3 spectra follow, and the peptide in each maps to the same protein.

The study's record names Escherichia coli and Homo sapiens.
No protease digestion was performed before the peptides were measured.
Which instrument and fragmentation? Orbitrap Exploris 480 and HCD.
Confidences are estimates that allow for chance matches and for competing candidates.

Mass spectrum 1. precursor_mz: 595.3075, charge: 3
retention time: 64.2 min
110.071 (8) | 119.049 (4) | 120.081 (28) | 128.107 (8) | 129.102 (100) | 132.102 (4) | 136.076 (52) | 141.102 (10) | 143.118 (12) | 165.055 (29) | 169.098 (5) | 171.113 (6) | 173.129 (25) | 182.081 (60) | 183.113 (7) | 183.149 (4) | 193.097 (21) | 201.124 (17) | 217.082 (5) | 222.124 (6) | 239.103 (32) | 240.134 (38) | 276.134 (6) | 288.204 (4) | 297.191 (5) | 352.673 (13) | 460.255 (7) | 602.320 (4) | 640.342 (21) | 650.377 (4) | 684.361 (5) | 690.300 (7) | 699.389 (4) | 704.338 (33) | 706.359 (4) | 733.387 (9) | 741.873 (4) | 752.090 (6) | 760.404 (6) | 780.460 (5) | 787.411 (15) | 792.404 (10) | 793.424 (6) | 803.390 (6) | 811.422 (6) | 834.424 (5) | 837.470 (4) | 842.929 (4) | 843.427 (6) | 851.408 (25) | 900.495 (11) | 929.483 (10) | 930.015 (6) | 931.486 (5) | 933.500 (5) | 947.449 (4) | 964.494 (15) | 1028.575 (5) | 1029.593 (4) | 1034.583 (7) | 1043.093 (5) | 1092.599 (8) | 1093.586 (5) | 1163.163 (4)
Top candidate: VTTDFQKIFPM[Oxidation]GDRL
Confidence in the match: 99%
Marked peaks:
mz,ion
704.338,y6
120.081,imm(F)
851.408,y7
173.129,a2
640.342,y6-CH4SO
201.124,b2
787.411,y7-CH4SO
964.494,y8
352.673,y6++
900.495,y8-CH4SO
792.404,y13++
1092.599,y9
183.113,b2-H2O
460.255,y4
803.390,b7-NH3
760.404,y13-CH4SO++
843.427,y14++ isotope
834.424,y14-NH3++
933.500,b8
684.361,y11++
947.449,y8-NH3
741.873,y12++
602.320,y10-NH3++
842.929,y14++
288.204,y2
132.102,y1

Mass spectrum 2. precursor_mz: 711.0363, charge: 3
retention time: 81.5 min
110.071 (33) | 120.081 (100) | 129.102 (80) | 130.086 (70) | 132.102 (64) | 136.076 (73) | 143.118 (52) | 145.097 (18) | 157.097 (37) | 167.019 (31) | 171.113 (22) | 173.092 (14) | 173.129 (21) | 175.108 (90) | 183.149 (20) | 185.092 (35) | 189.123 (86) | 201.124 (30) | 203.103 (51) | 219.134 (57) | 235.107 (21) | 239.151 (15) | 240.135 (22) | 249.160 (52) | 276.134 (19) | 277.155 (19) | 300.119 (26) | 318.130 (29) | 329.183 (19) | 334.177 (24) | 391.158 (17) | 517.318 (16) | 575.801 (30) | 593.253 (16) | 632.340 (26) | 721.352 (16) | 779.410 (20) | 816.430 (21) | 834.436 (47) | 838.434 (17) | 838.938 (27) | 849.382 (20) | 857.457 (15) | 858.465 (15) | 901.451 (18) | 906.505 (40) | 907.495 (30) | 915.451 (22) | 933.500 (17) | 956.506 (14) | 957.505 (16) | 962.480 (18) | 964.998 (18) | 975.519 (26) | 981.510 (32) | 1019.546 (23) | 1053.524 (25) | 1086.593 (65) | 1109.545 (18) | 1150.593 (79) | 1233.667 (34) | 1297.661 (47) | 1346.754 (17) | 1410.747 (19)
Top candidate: TTDFQKIFPM[Oxidation]GDRLYIGL
Confidence in the match: 99%
Marked peaks:
mz,ion
120.081,imm(F)
175.108,a2
189.123,y2
1150.593,y10
136.076,imm(Y)
1086.593,y10-CH4SO
132.102,y1
249.160,int(LY-CO)
203.103,b2
1297.661,y11
834.436,b7
906.505,y8
185.092,b2-H2O
1233.667,y11-CH4SO
981.510,b8
575.801,y10++
907.495,y15++
318.130,b3
300.119,b3-H2O
334.177,int(YIG)
171.113,y2-H2O
915.451,b15++
816.430,b7-H2O
1410.747,y12
276.134,int(FQ)
277.155,int(LY)
964.998,y16++
391.158,int(DFQ)
1346.754,y12-CH4SO
721.352,b6
593.253,b5

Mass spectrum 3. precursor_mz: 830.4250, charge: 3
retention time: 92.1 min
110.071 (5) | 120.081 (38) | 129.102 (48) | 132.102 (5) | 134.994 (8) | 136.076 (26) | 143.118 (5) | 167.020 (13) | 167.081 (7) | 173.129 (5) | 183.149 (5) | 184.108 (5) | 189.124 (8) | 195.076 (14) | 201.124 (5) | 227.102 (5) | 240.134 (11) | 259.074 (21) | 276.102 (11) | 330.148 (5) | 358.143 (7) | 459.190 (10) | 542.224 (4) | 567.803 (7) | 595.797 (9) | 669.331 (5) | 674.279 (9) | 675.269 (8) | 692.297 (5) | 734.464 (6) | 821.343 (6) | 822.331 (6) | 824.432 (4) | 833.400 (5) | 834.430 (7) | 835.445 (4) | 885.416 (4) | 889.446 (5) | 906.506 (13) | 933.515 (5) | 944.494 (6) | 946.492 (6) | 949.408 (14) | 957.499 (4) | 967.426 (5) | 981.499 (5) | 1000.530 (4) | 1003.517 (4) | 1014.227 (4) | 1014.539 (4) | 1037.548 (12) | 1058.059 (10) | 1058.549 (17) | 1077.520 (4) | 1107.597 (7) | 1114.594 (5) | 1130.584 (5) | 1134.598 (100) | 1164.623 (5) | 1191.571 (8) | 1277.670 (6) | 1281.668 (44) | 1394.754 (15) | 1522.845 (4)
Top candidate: QM[Oxidation]VTTDFQKIFPMGDRLYIGL
Confidence in the match: 99%
Marked peaks:
mz,ion
1134.598,y10
1281.668,y11
120.081,imm(F)
136.076,imm(Y)
259.074,b2-NH3
1394.754,y12
949.408,b8-H2O
906.506,y8
1037.548,y9
276.102,b2
459.190,b4-NH3
1058.059,y18++
595.797,b10-H2O++
674.279,b6-H2O
1191.571,b10-NH3
675.269,b6-NH3
189.124,y2
567.803,y10++
1107.597,y19++
358.143,b3-NH3
821.343,b7-H2O
734.464,y6
822.331,b7-NH3
201.124,int(VT)
692.297,b6
173.129,int(VT-CO)
967.426,b8
132.102,y1
669.331,b11-H2O++
1522.845,y13

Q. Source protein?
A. Proteasome subunit beta type-3 (PSMB3, P49720, Homo sapiens).

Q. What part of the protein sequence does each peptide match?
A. QMVTTDFQKIFPMGDRLYIGL (33-53), VTTDFQKIFPMGDRL (35-49), TTDFQKIFPMGDRLYIGL (36-53).

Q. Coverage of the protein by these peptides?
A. Covered: 21 of 205 residues = 10%.